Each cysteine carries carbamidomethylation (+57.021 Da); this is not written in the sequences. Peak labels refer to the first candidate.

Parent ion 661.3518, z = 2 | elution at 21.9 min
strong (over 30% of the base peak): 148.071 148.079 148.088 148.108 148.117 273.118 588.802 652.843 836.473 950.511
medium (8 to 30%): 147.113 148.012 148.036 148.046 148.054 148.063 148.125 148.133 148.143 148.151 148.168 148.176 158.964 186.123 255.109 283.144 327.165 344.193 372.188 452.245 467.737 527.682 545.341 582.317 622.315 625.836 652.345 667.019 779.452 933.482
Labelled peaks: 147.113 y1; 545.341 y4; 779.452 y6; 836.473 y7; 950.511 y8; 582.317 y10^2; 625.836 y11^2; 273.118 b3; 372.188 b4; 255.109 b3-18; 344.193 a4; 652.345 parent-18^2; 652.843 parent-17^2
Putative peptide: ASNVNGPHRIEK [0.99]
Formula: C55H92N20O18; Calculated mass: 1320.6898 Da; Share of listed intensity explained: 34%; Observed mass: 1320.689 Da

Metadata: Protein digestion was performed with trypsin. Acquisition was done on Orbitrap Fusion.